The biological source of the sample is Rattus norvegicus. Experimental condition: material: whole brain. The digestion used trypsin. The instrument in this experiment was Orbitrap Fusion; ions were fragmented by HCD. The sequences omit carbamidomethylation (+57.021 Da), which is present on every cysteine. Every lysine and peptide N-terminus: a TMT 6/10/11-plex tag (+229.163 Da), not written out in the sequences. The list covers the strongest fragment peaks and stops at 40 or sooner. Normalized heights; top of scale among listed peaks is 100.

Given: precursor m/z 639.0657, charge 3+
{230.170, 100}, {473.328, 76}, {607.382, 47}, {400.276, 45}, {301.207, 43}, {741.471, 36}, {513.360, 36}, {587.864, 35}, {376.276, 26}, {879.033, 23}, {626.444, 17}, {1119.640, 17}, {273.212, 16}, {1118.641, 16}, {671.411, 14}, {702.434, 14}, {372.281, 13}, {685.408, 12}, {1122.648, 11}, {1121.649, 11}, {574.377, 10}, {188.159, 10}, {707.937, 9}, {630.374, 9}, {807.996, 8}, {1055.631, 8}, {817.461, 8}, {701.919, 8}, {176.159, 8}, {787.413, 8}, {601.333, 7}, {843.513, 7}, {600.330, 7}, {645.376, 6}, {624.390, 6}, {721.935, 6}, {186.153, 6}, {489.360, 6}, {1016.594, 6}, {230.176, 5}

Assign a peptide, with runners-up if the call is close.
AVLIDKDQTPK
Estimated confidence: 99%
Close rivals: none found

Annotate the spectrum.
376.276: y1
473.328: y2
574.377: y3
702.434: y4
817.461: y5
587.864: y6++
645.376: y7++
701.919: y8++
807.996: y10++
301.207: b1
400.276: b2
513.360: b3
626.444: b4
741.471: b5
607.382: b7++
671.411: b8++
721.935: b9++
685.408: y4-NH3
273.212: a1
372.281: a2
230.170: intact tag

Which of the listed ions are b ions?
b1, b2, b3, b4, b5, b7, b8 and b9.

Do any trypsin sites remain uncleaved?
Missed after K6; count 1.

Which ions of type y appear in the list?
y1, y2, y3, y4, y5, y6, y7, y8 and y10.